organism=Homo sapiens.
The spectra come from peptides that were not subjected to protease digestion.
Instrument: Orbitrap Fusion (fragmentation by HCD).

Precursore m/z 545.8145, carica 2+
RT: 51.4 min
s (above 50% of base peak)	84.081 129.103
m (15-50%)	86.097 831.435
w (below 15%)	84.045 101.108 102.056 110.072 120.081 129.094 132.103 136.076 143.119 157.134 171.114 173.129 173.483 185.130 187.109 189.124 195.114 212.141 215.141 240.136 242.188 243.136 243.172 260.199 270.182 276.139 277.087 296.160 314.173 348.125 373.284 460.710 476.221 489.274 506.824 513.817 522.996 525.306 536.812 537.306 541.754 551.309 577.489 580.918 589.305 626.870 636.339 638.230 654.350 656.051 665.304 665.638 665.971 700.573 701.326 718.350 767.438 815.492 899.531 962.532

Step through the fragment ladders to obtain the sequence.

Precursor m/z 545.8145 at 2+ works out to 1089.614 Da neutral mass.

y fragments, read from the C-terminus, starting with one water and one proton (19.018):
y1 132.103: +113.085 = L/I
y2 260.199: +128.096 = K
y3 373.284: +113.085 = L/I
y(n) 815.492: +442.208 = residues left unassigned
y(n) 962.532: +147.040 = M(+15.99)
Gap from the last y ion to MH+: 128.09 = K

Series: b; read from: N-terminus; start: a proton (1.007):
b2 276.139: +275.132 = perhaps F + Q, or K + M(+15.99) (order unknown)
b4 476.221: +200.082 = perhaps A + E (order unknown)
b5 589.305: +113.084 = L/I
b6 718.350: +129.045 = E
b7 831.435: +113.085 = L/I
Gap between the last b ion and the whole peptide (MH+, less water): 241.18 = perhaps K + L/I (order unknown)

Together the steps give KM[+15.9949]<200.082>LELKL, with each open stretch written as its mass. I and L are not distinguished.

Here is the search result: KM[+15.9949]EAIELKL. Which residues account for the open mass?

200.082: EA, 200.080 by calculation
The whole peptide comes to 1089.610 Da, against 1089.614 measured.

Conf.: 99%
Peak annotations:
| m/z | ion |
|---|---|
| 84.05 | imm E-H2O |
| 84.08 | imm K-NH3 |
| 86.10 | imm L/I |
| 101.11 | a1 |
| 102.06 | imm E |
| 132.10 | y1 |
| 212.14 | b2-CH4SO |
| 242.19 | y2-H2O |
| 243.17 | y2-NH3 |
| 260.20 | y2 |
| 276.14 | b2 |
| 296.16 | int. EAI-H2O |
| 314.17 | int. EAI |
| 348.13 | int. M[+15.9949]EA |
| 373.28 | y3 |
| 476.22 | b4 |
| 513.82 | precursor-CH4SO++ |
| 525.31 | b5-CH4SO |
| 536.81 | precursor-H2O++ |
| 537.31 | precursor-NH3++ |
| 589.31 | b5 |
| 654.35 | b6-CH4SO |
| 701.33 | b6-NH3 |
| 718.35 | b6 |
| 767.44 | b7-CH4SO |
| 815.49 | y7 |
| 831.44 | b7 |
| 962.53 | y8 |